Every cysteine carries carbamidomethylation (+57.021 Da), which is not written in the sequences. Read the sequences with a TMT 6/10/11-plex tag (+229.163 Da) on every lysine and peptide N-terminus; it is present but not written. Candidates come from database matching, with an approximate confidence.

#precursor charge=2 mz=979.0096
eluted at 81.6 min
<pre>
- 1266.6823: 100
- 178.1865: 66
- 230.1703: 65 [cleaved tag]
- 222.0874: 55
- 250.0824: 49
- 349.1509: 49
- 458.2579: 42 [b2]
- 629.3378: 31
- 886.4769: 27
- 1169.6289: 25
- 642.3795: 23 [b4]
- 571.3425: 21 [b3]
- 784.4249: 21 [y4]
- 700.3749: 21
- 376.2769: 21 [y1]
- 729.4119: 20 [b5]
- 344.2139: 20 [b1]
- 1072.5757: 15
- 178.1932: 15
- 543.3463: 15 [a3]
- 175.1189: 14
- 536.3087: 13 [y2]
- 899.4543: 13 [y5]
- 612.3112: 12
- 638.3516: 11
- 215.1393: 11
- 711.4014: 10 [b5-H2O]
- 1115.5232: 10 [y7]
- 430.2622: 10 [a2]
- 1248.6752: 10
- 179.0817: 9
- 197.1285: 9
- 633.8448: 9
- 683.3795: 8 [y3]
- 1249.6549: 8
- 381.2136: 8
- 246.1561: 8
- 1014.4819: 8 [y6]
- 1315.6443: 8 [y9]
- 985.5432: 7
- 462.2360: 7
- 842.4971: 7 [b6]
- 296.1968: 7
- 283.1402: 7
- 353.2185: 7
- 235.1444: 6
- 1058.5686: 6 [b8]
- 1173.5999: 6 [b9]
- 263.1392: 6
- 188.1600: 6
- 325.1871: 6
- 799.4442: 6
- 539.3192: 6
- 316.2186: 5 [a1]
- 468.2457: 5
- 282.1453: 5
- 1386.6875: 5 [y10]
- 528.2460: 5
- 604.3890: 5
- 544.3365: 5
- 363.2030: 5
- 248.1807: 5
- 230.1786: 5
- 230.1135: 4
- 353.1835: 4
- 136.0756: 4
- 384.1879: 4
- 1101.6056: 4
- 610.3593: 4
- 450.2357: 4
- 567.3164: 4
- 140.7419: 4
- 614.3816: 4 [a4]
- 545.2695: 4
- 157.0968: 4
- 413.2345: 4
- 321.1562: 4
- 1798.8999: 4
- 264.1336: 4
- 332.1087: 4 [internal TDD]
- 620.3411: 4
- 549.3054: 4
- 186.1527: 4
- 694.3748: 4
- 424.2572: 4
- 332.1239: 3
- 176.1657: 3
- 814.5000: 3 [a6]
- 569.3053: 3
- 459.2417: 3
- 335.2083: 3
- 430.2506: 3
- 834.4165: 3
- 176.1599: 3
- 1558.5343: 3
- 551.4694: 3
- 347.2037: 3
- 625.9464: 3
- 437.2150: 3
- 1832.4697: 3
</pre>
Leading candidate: NNIASITDDTFCK
Estimated probability: 99%
Alternative assignments: none close
PTMs: only the fixed ones; Elemental formula: C78[13C]8H139N19[15N]2O28S; Calculated mass: 1956.0028 Da; Backbone bonds with an ion: 12 of 12; Species: Homo sapiens; Neutral mass: 1956.005 Da

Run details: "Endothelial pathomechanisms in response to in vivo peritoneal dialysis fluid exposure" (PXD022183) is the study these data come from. Source organism: Homo sapiens. Proteolytic enzyme: trypsin. MS/MS on Q Exactive, fragmentation by HCD.